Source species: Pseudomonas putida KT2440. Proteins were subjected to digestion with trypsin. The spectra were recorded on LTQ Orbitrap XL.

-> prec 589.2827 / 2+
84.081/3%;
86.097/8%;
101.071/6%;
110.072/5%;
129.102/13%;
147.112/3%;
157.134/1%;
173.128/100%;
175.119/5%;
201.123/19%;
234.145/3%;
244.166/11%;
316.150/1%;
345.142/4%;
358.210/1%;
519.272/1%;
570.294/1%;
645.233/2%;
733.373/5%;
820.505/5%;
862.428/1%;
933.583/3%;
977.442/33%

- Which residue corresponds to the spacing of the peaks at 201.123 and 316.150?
  Peak-to-peak difference 115.027; matches aspartate (D), residue mass 115.027.

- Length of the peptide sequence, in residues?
  Residues: 11.

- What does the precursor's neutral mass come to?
  1176.551 Da, which is the difference m/z − 1.00728 multiplied by 2.

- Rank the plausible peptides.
  TVDEDVDAVSK (0.99)

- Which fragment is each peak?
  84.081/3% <K-NH3 immonium>;
86.097/8% <unknown>;
101.071/6% <unknown>;
110.072/5% <unknown>;
129.102/13% <y(1)-H2O>;
147.112/3% <y(1)>;
157.134/1% <unknown>;
173.128/100% <a(2)>;
175.119/5% <unknown>;
201.123/19% <b(2)>;
234.145/3% <y(2)>;
244.166/11% <unknown>;
316.150/1% <b(3)>;
345.142/4% <unknown>;
358.210/1% <unknown>;
519.272/1% <y(5)>;
570.294/1% <unknown>;
645.233/2% <unknown>;
733.373/5% <y(7)>;
820.505/5% <unknown>;
862.428/1% <unknown>;
933.583/3% <unknown>;
977.442/33% <y(9)>